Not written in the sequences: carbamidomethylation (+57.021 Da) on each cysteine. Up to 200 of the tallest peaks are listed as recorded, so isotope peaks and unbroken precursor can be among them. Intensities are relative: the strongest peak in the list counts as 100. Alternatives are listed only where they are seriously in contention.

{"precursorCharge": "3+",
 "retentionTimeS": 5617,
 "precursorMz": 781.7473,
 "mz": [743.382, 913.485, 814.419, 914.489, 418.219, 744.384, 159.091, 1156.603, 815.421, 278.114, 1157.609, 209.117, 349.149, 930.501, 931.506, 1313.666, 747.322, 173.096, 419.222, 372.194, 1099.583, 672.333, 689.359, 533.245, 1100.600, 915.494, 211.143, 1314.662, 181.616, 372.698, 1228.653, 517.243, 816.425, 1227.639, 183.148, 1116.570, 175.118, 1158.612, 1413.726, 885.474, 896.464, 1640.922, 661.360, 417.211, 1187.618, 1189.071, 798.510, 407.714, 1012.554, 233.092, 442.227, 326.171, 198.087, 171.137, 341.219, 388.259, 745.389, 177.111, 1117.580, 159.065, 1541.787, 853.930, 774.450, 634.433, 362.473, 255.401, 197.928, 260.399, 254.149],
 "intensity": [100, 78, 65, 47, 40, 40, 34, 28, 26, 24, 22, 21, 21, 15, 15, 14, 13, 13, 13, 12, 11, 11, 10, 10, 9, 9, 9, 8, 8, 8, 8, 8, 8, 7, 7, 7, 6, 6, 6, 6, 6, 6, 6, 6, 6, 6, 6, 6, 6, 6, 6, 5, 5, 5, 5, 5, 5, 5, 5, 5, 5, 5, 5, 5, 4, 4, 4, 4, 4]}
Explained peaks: [(743.38, "y6"), (913.49, "y8"), (814.42, "y7"), (914.49, "y8 13C"), (418.22, "y3"), (744.38, "y6 13C"), (159.09, "imm(W)"), (1156.60, "y11"), (815.42, "y7 13C"), (278.11, "b2"), (1157.61, "y11 13C"), (349.15, "b3"), (930.50, "b10"), (931.51, "b10 13C"), (1313.67, "b14-H2O"), (419.22, "y3 13C"), (372.19, "y6^2+"), (1099.58, "y10"), (672.33, "b7-NH3"), (689.36, "b7"), (533.25, "y4"), (915.49, "y8 13C2"), (211.14, "internal PL"), (1314.66, "b14-H2O 13C"), (372.70, "y6^2+ 13C"), (816.43, "y7 13C2"), (1227.64, "y12"), (183.15, "internal PL-CO"), (1116.57, "b11"), (175.12, "y1"), (1158.61, "y11 13C2"), (1413.73, "y13"), (896.46, "y8-NH3"), (1187.62, "b12"), (407.71, "y7^2+"), (1012.55, "y9"), (326.17, "internal PLD"), (341.22, "internal LGGI"), (745.39, "y6 13C2"), (1117.58, "b11 13C"), (1541.79, "y15")]
Possible sequences:
1) YNALGGILGAWAGSVVAPLDWGR [0.99]
Modified residues: none; Theoretical neutral mass: 2342.2172 Da; Precursor mass error: +1.2 ppm; Matched intensity: 80%; Bonds covered: 15 of 22; From protein: AT13969p (PIG-F, Q8MTV3); Protein positions: 176-198; Protein's organism: Drosophila melanogaster; Order not shown by the fragments: Y1-N2, L4-I7, G9-A10, P18-L19, W21-G22

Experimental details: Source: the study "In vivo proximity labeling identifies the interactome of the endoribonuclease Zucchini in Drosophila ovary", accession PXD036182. The sample material stems from Drosophila melanogaster. Protease used: trypsin. Instrument = Orbitrap Eclipse; fragmentation = HCD.